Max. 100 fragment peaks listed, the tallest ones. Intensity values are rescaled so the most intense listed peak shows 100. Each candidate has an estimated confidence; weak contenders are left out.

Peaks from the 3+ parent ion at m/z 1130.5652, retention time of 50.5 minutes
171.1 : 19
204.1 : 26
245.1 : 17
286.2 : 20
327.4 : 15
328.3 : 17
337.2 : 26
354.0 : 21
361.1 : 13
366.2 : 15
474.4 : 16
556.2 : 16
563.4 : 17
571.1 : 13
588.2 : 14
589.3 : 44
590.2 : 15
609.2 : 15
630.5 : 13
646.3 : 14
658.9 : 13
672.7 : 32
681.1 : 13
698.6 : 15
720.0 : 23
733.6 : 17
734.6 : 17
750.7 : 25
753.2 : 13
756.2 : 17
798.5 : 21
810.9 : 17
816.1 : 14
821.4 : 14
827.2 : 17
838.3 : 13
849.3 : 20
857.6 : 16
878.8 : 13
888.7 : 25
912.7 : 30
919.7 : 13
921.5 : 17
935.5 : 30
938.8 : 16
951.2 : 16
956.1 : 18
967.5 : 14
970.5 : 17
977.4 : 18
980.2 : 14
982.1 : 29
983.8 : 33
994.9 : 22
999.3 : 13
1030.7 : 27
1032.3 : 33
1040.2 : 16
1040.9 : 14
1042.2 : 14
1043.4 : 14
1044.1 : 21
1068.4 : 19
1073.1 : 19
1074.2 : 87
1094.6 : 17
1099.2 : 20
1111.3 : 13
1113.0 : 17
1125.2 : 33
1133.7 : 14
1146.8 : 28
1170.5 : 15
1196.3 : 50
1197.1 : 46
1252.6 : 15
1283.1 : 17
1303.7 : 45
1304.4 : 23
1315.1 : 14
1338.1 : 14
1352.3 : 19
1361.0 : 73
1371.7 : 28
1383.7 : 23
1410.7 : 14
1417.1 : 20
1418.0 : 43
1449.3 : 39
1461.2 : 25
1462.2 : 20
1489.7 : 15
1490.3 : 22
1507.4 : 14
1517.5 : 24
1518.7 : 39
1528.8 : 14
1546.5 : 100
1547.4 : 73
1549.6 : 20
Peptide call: GLQGGGSLDTITIDVGAGNGVEVNDDSVSVKPYR, probability 30%
Precursor neutral mass: 3388.674 Da
Peak labels: 171.1 b2 | 563.4 y4 | 935.5 y8 | 982.1 y19²⁺ | 1074.2 y32³⁺ | 1113.0 b24²⁺ | 1170.5 b25²⁺ | 1196.3 y23²⁺ | 1252.6 y24²⁺ | 1361.0 y26²⁺ | 1410.7 b15-NH3 | 1417.1 y27²⁺ | 1489.7 y13-H2O or y29²⁺ | 1546.5 y31²⁺

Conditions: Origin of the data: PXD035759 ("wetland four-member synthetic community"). Sample details: organism: Ruminiclostridium cellulolyticum + Desulfovibrio vulgaris + Methanospirillum hungatei + Methanosaeta concilii; strain: H10 + Hildenborough + JF-1 + GP6; material: cells (quad-culture cell pellet); medium: modified VM medium with 10 g/L cellulose. The proteins had been digested by trypsin. Instrument and fragmentation method: LTQ Orbitrap Elite, HCD. Fragment m/z values are accurate only to about 0.5.